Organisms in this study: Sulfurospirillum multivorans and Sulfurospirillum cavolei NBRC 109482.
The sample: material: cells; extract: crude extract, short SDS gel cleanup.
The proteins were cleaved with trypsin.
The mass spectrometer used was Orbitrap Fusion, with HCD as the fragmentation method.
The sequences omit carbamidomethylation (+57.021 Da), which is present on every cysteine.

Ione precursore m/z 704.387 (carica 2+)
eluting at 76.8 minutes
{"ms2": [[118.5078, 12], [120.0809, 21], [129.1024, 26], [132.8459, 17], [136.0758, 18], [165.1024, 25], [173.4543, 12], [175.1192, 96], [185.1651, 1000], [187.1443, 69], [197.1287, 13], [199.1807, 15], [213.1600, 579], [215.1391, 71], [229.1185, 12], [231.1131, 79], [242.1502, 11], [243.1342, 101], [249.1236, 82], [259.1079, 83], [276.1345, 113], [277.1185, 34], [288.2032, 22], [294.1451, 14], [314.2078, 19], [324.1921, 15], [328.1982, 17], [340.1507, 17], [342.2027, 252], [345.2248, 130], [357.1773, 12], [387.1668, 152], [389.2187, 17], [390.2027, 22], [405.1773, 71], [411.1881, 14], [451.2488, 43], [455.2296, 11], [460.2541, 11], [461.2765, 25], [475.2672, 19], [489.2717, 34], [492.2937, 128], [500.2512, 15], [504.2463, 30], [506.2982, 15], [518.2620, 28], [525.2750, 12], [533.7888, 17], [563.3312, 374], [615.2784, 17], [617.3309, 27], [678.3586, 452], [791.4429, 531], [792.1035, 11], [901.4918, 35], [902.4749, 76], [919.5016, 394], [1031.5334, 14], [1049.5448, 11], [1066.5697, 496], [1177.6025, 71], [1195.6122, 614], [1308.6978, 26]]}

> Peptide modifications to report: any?
No, none.

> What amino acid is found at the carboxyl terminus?
Arginine [R].

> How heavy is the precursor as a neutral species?
That works out to 1406.759 Da: (m/z − 1.00728) × 2.

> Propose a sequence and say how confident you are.
VIEFQLDAFGLR, 0.99

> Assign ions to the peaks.
185.1651 (a2) | 1195.6122 (y10) | 213.1600 (b2) | 791.4429 (y7) | 1066.5697 (y9) | 678.3586 (y6) | 919.5016 (y8) | 563.3312 (y5) | 342.2027 (b3) | 387.1668 (int(EFQ-18)) | 345.2248 (y3) | 492.2937 (y4) | 276.1345 (int(FQ)) | 243.1342 (int(IE)) | 175.1192 (y1) | 259.1079 (int(EF-18)) | 249.1236 (int(EF-28)) | 902.4749 (y8-17) | 215.1391 (int(IE-28)) | 405.1773 (int(EFQ)) | 1177.6025 (y10-18) | 451.2488 (y8-18(2+)) | 901.4918 (y8-18) | 277.1185 (int(EF)) | 489.2717 (b4) | 504.2463 (int(FQLD)) | 518.2620 (int(IEFQ)) | 617.3309 (b5) | 1308.6978 (y11) | 461.2765 (a4) | 390.2027 (int(IEF)) | 288.2032 (y2) | 120.0809 (imm F) | 475.2672 (y4-17) | 314.2078 (a3) | 533.7888 (y9(2+)) | 389.2187 (int(FQL)) | 328.1982 (y3-17) | 324.1921 (b3-18) | 357.1773 (int(QLD)) | 525.2750 (y9-17(2+)) | 229.1185 (int(LD)) | 1049.5448 (y9-17) | 242.1502 (int(QL)) | 460.2541 (y8(2+))

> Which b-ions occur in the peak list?
b2, b3, b4 and b5.

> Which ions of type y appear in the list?
y1, y2, y3, y4, y5, y6, y7, y8, y9, y10 and y11.

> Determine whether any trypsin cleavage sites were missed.
Zero missed sites.